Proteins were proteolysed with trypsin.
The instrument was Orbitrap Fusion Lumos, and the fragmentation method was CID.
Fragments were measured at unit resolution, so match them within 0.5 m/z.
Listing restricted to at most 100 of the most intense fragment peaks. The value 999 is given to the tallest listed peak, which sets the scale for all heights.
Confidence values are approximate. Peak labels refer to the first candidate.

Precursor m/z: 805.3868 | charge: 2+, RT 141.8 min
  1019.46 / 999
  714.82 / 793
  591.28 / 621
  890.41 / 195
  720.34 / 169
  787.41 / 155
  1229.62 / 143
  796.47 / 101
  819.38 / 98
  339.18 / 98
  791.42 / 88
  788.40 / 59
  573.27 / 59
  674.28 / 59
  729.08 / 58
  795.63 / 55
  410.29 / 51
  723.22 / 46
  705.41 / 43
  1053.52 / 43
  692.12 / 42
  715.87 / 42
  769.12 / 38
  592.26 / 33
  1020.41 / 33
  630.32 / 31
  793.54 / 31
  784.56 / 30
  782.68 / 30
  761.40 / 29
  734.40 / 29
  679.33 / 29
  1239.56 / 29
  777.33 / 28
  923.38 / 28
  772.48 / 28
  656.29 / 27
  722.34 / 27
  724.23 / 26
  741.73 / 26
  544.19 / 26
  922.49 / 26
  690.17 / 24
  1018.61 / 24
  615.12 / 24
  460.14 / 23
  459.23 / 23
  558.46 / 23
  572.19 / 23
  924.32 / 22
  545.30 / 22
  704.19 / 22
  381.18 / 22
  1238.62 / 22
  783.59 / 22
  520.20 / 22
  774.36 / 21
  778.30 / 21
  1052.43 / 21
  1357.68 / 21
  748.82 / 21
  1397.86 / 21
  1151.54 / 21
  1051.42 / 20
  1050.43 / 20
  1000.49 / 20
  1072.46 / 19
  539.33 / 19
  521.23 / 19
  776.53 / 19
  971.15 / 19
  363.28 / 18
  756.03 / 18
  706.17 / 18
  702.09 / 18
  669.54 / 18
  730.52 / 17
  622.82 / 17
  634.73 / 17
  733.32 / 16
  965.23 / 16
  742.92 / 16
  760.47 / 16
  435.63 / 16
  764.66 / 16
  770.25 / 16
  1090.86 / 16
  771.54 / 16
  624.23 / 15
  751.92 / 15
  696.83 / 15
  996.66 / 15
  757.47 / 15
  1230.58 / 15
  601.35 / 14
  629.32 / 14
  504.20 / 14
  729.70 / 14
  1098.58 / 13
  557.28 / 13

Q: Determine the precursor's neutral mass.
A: 1608.759 Da = 2 × (m/z − 1.00728).

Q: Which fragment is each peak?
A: 1019.46 [b7] | 591.28 [y5] | 890.41 [y8 or b6] | 720.34 [b4 or y6] | 1229.62 [b9] | 796.47 [precursor-18^2] | 819.38 [b5] | 791.42 [y7] | 573.27 [y5-18] | 592.26 [y5 iso1] | 1020.41 [b7 iso1] | 381.18 [y3] | 774.36 [y7-17] | 1357.68 [b10] | 1230.58 [b9 iso1]

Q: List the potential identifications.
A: {"(+229.16)-NSEC(+57.02)VAEPIQAY": "firm, 99%"}